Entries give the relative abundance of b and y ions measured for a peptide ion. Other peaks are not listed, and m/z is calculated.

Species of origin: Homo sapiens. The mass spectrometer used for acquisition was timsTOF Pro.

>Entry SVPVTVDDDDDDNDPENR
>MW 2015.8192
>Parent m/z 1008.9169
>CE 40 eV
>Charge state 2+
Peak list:
* 284.160 / 64 "b3"
* 484.277 / 59 "b5"
* 515.257 / 88 "y4"
* 583.345 / 71 "b6"
* 630.284 / 67 "y5"
* 698.372 / 62 "b7"
* 744.327 / 41 "y6"
* 859.354 / 54 "y7"
* 1089.408 / 100 "y9"
* 1319.462 / 15 "y11"
* 1434.489 / 20 "y12"
* 1634.605 / 43 "y14"

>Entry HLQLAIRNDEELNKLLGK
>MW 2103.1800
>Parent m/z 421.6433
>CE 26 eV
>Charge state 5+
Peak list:
* 251.150 / 38 "b2"
* 317.218 / 33 "y3"
* 379.209 / 100 "b3"
* 430.302 / 69 "y4"
* 492.293 / 51 "b4"
* 522.308 / 33 "y9^2+"
* 558.397 / 72 "y5"
* 563.330 / 47 "b5"
* 672.440 / 48 "y6"
* 676.414 / 6 "b6"
* 785.524 / 57 "y7"

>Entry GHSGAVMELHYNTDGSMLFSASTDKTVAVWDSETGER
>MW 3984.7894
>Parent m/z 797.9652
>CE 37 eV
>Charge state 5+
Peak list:
* 339.656 / 46 "y6^2+"
* 361.183 / 38 "y3"
* 410.178 / 35 "b5"
* 462.231 / 100 "y4"
* 490.209 / 96 "y8^2+"
* 509.247 / 65 "b6"
* 510.240 / 55 "b10^2+"
* 591.273 / 55 "y5"
* 640.287 / 26 "b7"
* 648.793 / 47 "b12^2+"
* 678.305 / 100 "y6"
* 699.317 / 15 "b13^2+"
* 739.368 / 40 "y13^2+"
* 756.830 / 76 "b14^2+"
* 769.330 / 58 "b8"
* 793.332 / 35 "y7"
* 796.881 / 35 "y14^2+"
* 828.857 / 47 "b16^2+"
* 890.921 / 45 "y16^2+"
* 894.377 / 64 "b17^2+"
* 926.440 / 43 "y17^2+"
* 950.919 / 60 "b18^2+"
* 969.956 / 39 "y18^2+"
* 979.412 / 29 "y8"
* 1024.454 / 40 "b19^2+"
* 1043.490 / 72 "y19^2+"
* 1078.480 / 37 "y9"
* 1149.517 / 22 "y10"
* 1182.536 / 69 "b11"
* 1349.633 / 35 "y12"

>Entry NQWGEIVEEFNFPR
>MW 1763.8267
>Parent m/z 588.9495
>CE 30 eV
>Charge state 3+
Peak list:
* 243.109 / 43 "b2"
* 340.679 / 74 "y5^2+"
* 419.240 / 66 "y3"
* 429.188 / 46 "b3"
* 486.210 / 100 "b4"
* 533.283 / 62 "y4"
* 615.252 / 82 "b5"
* 680.352 / 56 "y5"
* 728.336 / 64 "b6"
* 809.394 / 20 "y6"
* 827.405 / 49 "b7"
* 938.437 / 55 "y7"
* 956.447 / 75 "b8"
* 1037.505 / 18 "y8"

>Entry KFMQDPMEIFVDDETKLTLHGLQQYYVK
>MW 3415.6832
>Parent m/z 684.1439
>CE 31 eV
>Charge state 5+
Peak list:
* 374.178 / 100 "b6^2+"
* 535.270 / 24 "b4"
* 568.298 / 47 "y9^2+"
* 572.308 / 10 "y4"
* 650.297 / 38 "b5"
* 747.349 / 17 "b6"
* 795.954 / 71 "y13^2+"
* 828.425 / 38 "y6"
* 878.390 / 41 "b7"
* 998.531 / 52 "y8"
* 1007.432 / 26 "b8"

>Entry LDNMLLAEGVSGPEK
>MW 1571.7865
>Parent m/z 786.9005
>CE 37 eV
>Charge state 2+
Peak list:
* 276.155 / 24 "y2"
* 343.161 / 42 "b3"
* 373.208 / 25 "y3"
* 430.230 / 100 "y4"
* 474.202 / 92 "b4"
* 517.262 / 54 "y5"
* 587.286 / 34 "b5"
* 616.330 / 21 "y6"
* 673.352 / 47 "y7"
* 700.370 / 10 "b6"
* 771.407 / 24 "b7"
* 802.394 / 32 "y8"
* 873.431 / 66 "y9"
* 957.471 / 23 "b9"
* 986.515 / 52 "y10"
* 1099.599 / 15 "y11"
* 1230.640 / 12 "y12"

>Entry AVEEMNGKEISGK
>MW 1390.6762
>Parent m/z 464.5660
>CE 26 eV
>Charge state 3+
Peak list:
* 482.250 / 48 "y9^2+"
* 546.771 / 88 "y10^2+"
* 611.293 / 61 "y11^2+"
* 660.827 / 79 "y12^2+"
* 674.281 / 100 "b6"
* 718.409 / 53 "y7"
* 832.452 / 31 "y8"
* 988.440 / 36 "b9"

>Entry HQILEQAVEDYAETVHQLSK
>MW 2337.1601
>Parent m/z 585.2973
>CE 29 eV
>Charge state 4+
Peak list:
* 379.209 / 100 "b3"
* 406.735 / 81 "y7^2+"
* 471.256 / 48 "y8^2+"
* 475.287 / 31 "y4"
* 492.293 / 56 "b4"
* 588.306 / 41 "y10^2+"
* 612.346 / 80 "y5"
* 621.336 / 45 "b5"
* 710.341 / 34 "y12^2+"
* 749.394 / 7 "b6"
* 812.462 / 45 "y7"
* 820.431 / 77 "b7"
* 941.505 / 45 "y8"
* 1419.675 / 40 "y12"